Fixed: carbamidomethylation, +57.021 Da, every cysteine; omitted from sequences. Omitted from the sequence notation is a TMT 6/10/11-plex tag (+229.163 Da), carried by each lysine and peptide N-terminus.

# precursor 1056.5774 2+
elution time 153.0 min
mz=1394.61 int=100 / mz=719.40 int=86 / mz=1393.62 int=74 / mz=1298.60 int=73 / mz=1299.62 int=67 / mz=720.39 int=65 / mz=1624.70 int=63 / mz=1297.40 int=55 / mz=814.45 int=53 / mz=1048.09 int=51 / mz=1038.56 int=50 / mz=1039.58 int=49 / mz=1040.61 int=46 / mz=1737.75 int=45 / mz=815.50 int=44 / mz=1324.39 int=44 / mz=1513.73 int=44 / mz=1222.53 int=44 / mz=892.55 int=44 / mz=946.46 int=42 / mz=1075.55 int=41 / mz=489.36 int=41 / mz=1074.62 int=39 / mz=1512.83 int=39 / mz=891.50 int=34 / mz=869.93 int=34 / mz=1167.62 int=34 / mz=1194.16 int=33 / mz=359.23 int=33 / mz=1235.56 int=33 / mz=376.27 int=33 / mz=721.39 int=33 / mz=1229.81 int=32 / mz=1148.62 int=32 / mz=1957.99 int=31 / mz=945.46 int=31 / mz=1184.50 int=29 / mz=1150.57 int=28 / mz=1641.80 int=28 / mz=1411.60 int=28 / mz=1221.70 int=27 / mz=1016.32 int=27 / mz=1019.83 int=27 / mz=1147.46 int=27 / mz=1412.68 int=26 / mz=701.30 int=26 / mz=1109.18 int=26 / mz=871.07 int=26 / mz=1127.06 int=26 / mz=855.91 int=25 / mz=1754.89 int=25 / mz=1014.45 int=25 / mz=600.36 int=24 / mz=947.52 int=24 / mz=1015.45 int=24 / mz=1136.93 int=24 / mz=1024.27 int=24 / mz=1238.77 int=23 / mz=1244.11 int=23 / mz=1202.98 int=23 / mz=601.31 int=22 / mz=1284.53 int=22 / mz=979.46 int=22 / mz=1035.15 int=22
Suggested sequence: EIQTLMQ[+0.9840]FGDTEIK
Confidence: 0.90
Elemental formula: C88[13C]8H156N18[15N]2O30S
Theoretical neutral mass: 2111.1226 Da
Error: +8.3 ppm
Matched intensity: 37%
Cleavages seen: 10 of 13
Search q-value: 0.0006
Taxon: Homo sapiens
Observed mass: 2111.140 Da
Fragment ions:
m/z 359.23: b1
m/z 376.27: y1
m/z 489.36: y2
m/z 600.36: b3
m/z 701.30: b4
m/z 719.40: y4
m/z 814.45: b5
m/z 891.50: y6
m/z 945.46: b6
m/z 1038.56: y7
m/z 1074.62: b7
m/z 1150.57: y8-NH3
m/z 1167.62: y8
m/z 1221.70: b8
m/z 1298.60: y9
m/z 1299.62: y9 13C
m/z 1393.62: b10
m/z 1411.60: y10
m/z 1412.68: y10 13C
m/z 1512.83: y11
m/z 1513.73: y11 13C

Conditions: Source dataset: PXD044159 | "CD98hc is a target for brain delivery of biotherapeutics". Derived from Homo sapiens. The sample was digested using trypsin. Instrument = Orbitrap Fusion; fragmentation = CID. Fragment masses are of low resolution, good to about 0.5 m/z.